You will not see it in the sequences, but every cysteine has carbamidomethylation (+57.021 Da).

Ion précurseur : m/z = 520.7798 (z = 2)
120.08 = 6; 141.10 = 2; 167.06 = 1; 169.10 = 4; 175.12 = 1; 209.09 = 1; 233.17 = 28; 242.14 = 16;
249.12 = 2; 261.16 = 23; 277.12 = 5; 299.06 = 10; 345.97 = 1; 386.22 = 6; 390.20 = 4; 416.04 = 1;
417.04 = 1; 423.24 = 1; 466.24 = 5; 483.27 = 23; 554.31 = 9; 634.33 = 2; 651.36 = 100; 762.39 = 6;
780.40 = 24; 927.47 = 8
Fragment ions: 175.12 is y1; 386.22 is y3; 483.27 is y4; 242.14 is y4(2+); 554.31 is y5; 651.36 is y6; 780.40 is y7; 927.47 is y8; 261.16 is b2; 390.20 is b3; 466.24 is y4-NH3; 634.33 is y6-NH3; 762.39 is y7-H2O; 233.17 is a2; 141.10 is int PA-CO; 169.10 is int PA; 249.12 is int FE-CO; 277.12 is int FE; 120.08 is imm. F
Putative peptide: IFEPAPPNR
Confidence: 99%
Precursor error: -0.0 ppm
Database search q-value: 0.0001
Neutral mass: 1039.545 Da

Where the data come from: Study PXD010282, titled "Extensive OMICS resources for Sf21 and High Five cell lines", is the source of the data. Organisms in this study: Spodoptera frugiperda and Trichoplusia ni. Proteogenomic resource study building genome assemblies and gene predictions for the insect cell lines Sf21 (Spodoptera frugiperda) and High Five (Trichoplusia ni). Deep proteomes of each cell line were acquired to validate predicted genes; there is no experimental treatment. Experimental condition: strain: High Five; material: cells; extract: tryptic peptides, high pH reversed-phase prefractionated; method: MaxQuant Andromeda peak list, HCD FTMS. Peptides were produced with trypsin as the protease. The software merged each recognised isotope cluster into one peak at charge 1.